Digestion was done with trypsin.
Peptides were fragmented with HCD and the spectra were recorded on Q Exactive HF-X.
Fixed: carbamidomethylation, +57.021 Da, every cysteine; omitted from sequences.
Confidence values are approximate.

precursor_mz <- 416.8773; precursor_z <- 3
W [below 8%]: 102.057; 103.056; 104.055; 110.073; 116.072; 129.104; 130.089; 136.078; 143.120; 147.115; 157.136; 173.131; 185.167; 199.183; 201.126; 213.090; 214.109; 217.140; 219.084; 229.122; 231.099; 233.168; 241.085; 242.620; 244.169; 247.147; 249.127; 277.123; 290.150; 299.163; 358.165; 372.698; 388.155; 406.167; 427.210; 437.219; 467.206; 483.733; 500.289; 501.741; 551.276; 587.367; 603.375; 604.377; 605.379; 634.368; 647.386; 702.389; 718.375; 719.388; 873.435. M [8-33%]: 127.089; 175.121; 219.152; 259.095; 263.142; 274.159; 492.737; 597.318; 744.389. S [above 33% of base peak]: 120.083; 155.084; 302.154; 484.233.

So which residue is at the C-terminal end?
The residue is arginine (R).

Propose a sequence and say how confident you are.
FVEEFIGHDR
Certainty: 99%

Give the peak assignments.
ion	m/z
imm(E)	102.06
imm(H)	110.07
imm(F)	120.08
y1	175.12
internal-VE-CO	201.13
y3 2+	214.11
a2	219.15
internal-VE	229.12
internal-EE-CO	231.10
internal-EE-H2O	241.09
y4 2+	242.62
b2	247.15
internal-EF-CO	249.13
internal-EE	259.10
internal-EF	277.12
y2	290.15
y5 2+	299.16
internal-VEE	358.17
y6 2+	372.70
internal-EEF-H2O	388.16
internal-EEF	406.17
y3	427.21
y7 2+	437.22
y4-NH3	467.21
y4	484.23
y8-H2O 2+	492.74
y8 2+	501.74
y9 2+	551.28
y5	597.32
y6	744.39
y7	873.44

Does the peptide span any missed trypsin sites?
No.